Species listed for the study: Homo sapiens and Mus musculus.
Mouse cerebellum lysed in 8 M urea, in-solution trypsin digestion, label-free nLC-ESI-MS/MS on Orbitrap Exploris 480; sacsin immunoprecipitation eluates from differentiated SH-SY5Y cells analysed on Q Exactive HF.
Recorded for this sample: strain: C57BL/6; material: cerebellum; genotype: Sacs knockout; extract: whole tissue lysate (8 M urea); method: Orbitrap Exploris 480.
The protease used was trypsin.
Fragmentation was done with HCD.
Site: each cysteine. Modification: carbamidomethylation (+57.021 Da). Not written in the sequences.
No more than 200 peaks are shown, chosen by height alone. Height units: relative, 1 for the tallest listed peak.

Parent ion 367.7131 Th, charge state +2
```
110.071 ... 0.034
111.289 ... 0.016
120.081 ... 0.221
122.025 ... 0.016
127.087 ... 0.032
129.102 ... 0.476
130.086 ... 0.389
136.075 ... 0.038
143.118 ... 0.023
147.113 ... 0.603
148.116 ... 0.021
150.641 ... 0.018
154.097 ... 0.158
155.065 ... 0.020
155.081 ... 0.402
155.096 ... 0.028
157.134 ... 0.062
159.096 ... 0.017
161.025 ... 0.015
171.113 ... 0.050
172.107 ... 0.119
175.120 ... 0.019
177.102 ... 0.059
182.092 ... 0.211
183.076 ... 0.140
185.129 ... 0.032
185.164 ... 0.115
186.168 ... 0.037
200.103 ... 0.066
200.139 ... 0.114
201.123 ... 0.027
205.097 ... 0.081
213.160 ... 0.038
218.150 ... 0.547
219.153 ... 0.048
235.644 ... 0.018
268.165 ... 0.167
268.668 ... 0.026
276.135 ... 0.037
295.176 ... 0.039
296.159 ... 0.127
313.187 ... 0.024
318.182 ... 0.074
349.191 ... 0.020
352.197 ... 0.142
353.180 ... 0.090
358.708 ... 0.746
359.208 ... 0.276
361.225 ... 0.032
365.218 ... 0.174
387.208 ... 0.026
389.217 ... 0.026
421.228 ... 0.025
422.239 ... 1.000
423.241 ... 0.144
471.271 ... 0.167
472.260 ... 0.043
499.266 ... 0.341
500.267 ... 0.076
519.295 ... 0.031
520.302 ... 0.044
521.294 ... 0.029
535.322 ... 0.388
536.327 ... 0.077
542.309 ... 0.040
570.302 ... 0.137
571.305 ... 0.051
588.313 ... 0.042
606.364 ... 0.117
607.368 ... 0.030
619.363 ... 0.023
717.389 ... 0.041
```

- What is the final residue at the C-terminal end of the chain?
  Residue: lysine (K).

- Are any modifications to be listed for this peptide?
  No reportable modification.

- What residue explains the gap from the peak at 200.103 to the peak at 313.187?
  Observed difference: 113.084. Matching residue: leucine or isoleucine (L/I). Residue mass: 113.084.

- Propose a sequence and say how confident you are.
  * QALGFAK [very strong, 99%]

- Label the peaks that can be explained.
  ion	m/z
immonium F	120.08
y1-H2O	129.10
y1-NH3	130.09
int(LG-CO)	143.12
y1	147.11
y1 iso1	148.12
int(AL-CO)	157.13
int(LG)	171.11
a2	172.11
int(GF-CO)	177.10
b2-H2O	182.09
b2-NH3	183.08
int(AL)	185.13
b2	200.10
y2-H2O	200.14
y2-NH3	201.12
int(GF)	205.10
y2	218.15
y2 iso1	219.15
y5++	268.17
y5++ iso1	268.67
int(GFA)	276.14
b3-H2O	295.18
b3-NH3	296.16
b3	313.19
int(LGF)	318.18
b4-H2O	352.20
b4-NH3	353.18
p-H2O++	358.71
p-H2O++ iso1	359.21
y3	365.22
int(ALGF)	389.22
y4	422.24
y4 iso1	423.24
b5-H2O	499.27
b5-H2O iso1	500.27
y5	535.32
y5 iso1	536.33
b6-H2O	570.30
b6-H2O iso1	571.31
b6	588.31
y6	606.36
y6 iso1	607.37

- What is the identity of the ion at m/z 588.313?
  It is b6 at m/z 588.313: the first 6 residues (QALGFA), charge 1+.

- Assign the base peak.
  The peak at m/z 422.239 belongs to y4, i.e. the last 4 residues (GFAK), charge 1+.

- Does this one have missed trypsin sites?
  Zero.

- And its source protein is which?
  Long-chain-fatty-acid--CoA ligase ACSBG1 (ACSBG1, Q96GR2, Homo sapiens), residues 438 to 444 (shared; other genes: 2).